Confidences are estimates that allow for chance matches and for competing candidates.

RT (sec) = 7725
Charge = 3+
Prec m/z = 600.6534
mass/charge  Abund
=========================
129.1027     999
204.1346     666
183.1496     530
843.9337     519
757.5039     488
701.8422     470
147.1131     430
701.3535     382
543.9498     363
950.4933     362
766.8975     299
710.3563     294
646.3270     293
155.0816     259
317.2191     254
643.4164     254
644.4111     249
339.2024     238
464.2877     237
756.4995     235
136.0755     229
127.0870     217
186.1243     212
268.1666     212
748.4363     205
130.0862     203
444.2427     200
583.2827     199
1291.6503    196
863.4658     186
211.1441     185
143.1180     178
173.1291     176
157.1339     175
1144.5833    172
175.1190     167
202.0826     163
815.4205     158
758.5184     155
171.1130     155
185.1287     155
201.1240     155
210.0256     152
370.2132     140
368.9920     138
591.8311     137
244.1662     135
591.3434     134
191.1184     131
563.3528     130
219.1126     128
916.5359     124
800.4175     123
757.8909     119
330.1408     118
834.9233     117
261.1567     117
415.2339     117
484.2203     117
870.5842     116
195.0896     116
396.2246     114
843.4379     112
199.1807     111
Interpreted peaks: 127.09 is int. GP-CO, 129.10 is y1-H2O, 130.09 is y1-NH3, 143.12 is a2, 147.11 is y1, 155.08 is int. GP, 171.11 is b2, 183.15 is int. PL-CO, 186.12 is y2-H2O, 195.09 is int. GH, 204.13 is y2, 211.14 is int. PL, 268.17 is b3, 317.22 is y3, 339.20 is int. PLQ, 396.22 is int. GPLQ, 464.29 is y4, 543.95 is y15³⁺, 563.35 is y5, 646.33 is y12²⁺, 701.35 is y13-H2O²⁺, 701.84 is y13-NH3²⁺, 710.36 is y13²⁺, 748.44 is y7, 757.89 is y14-H2O²⁺, 766.90 is y14²⁺, 815.42 is y15²⁺, 834.92 is y16-H2O²⁺, 843.93 is y16²⁺, 863.47 is y8, 950.49 is y9, 1144.58 is y11, 1291.65 is y12
Likeliest peptide: LGPLQFGHSN(deam)GQVFLGK
ID confidence: firm
Formula: C83H126N22O23
Monoisotopic mass: 1798.9366 Da
Bond coverage: 14 of 16
Measured neutral mass: 1798.938 Da
Residues the ladder does not order: G7-H8, G11-Q12

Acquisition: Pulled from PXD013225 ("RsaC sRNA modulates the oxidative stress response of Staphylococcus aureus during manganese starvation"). Organism: Staphylococcus aureus. Conditions of this sample: material: cytoplasmic proteins; method: label-free nanoLC-MS/MS. Protein digestion was performed with trypsin.